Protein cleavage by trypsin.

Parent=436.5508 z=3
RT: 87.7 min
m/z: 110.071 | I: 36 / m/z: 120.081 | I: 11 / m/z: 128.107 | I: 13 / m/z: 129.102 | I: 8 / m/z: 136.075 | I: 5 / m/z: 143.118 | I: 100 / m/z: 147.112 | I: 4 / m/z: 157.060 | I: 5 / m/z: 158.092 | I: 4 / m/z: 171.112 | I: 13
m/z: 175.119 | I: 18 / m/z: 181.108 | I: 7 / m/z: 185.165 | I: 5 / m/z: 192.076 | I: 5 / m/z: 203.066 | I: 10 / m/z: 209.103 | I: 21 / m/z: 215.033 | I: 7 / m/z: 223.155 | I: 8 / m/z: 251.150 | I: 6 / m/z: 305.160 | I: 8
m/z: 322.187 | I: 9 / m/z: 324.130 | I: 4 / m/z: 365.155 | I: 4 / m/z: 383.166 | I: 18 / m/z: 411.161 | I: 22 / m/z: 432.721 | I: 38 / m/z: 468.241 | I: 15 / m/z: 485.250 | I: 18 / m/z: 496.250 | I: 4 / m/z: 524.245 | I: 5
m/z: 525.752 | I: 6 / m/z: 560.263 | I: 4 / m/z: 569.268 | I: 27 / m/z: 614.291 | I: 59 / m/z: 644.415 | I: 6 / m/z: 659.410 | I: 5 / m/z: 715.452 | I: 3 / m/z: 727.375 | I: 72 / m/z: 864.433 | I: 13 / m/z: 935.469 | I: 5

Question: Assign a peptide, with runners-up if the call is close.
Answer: GLSDAHIEYFR - 99%

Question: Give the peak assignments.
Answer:
  110.07 immonium H
  120.08 immonium F
  136.08 immonium Y
  143.12 a2
  158.09 y1-NH3
  171.11 b2
  175.12 y1
  181.11 int(AH-CO)
  203.07 int(SD)
  209.10 int(AH)
  223.16 int(HI-CO)
  251.15 int(HI)
  305.16 y2-NH3
  322.19 y2
  324.13 int(DAH)
  411.16 int(SDAH)
  432.72 y6++
  468.24 y7++
  485.25 y3
  525.75 y8++
  560.26 y9-H2O++
  569.27 y9++
  614.29 y4
  727.38 y5
  864.43 y6
  935.47 y7